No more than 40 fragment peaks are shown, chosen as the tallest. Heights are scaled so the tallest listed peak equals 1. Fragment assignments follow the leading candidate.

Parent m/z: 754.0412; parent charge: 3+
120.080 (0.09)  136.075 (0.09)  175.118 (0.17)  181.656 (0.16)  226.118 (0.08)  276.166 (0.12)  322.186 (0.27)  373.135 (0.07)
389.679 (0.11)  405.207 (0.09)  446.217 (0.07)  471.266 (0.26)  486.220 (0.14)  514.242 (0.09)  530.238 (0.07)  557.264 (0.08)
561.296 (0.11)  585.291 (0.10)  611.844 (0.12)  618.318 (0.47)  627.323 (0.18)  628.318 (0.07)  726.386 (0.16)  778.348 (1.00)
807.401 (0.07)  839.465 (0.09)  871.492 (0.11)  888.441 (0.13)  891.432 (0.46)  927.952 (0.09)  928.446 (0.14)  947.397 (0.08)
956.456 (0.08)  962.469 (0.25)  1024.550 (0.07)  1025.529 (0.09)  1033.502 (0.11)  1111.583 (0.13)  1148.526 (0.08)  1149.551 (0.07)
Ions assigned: no ion series assigned
Proposed peptide: none found

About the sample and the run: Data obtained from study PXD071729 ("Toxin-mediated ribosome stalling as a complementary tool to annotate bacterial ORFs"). Source species: Mycobacterium tuberculosis H37Rv. Digested with trypsin. These spectra were measured on Orbitrap Eclipse.